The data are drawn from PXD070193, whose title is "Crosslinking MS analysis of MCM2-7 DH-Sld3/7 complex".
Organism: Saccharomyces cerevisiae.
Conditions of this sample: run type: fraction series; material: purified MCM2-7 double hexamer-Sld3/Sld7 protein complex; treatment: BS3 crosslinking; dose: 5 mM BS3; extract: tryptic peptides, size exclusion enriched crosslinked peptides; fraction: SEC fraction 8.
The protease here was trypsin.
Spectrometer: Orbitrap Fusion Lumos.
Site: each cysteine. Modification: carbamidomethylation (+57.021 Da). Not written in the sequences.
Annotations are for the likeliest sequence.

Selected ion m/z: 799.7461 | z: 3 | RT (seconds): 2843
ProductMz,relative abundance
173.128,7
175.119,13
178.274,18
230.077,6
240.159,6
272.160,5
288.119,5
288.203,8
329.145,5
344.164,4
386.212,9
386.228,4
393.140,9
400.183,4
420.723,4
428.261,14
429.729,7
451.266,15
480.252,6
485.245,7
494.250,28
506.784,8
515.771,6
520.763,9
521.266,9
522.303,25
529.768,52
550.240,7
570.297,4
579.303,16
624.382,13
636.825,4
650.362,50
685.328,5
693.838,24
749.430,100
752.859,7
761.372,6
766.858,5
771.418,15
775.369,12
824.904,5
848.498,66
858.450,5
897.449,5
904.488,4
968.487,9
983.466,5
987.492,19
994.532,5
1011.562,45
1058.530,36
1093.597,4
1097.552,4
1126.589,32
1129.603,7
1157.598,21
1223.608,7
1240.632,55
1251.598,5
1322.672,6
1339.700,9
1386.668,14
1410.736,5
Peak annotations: {"y1": 175.119, "y2": 288.203, "y3": 451.266, "y4": 522.303, "y5": 650.362, "y6": 749.430, "y7": 848.498, "y8": 1011.562, "y9": 1126.589, "y10": 1240.632, "y11": 1339.700, "y12": 1410.736, "b2": 272.160, "b3": 428.261, "b5": 624.382, "b6": 771.418, "b6(2+)": 386.212, "b7": 858.450, "b7(2+)": 429.729, "b8": 987.492, "b8(2+)": 494.250, "b9": 1058.530, "b9(2+)": 529.768, "b10": 1157.598, "b10(2+)": 579.303, "b12": 1386.668, "b12(2+)": 693.838, "b13(2+)": 775.369, "b14(2+)": 824.904, "y8-NH3": 994.532, "y10-NH3": 1223.608, "y11-NH3": 1322.672, "b7-H2O(2+)": 420.723, "b8-H2O(2+)": 485.245, "b9-H2O(2+)": 520.763, "b10-CH4SO": 1093.597, "b10-H2O(2+)": 570.297, "b12-NH3(2+)": 685.328, "b13-NH3(2+)": 766.858, "a10": 1129.603, "internal ND": 230.077, "internal SEA": 288.119, "internal VND": 329.145, "internal PVM(ox)": 344.164, "internal NDY": 393.140, "internal AVND": 400.183, "b9-H2O(2+) isotope": 521.266}
Proposed peptides:
1. TK(ac)RPVM(ox)SEAVNDYVVQAYIR (0.70)
2. (ac)-TKRPVM(ox)SEAVNDYVVQAYIR (0.20)
The fragments leave the site open.
From protein: DNA replication licensing factor MCM7 (MCM7, P38132); Position in protein: 647-666; Protein's organism: Saccharomyces cerevisiae; Measured neutral mass: 2396.216 Da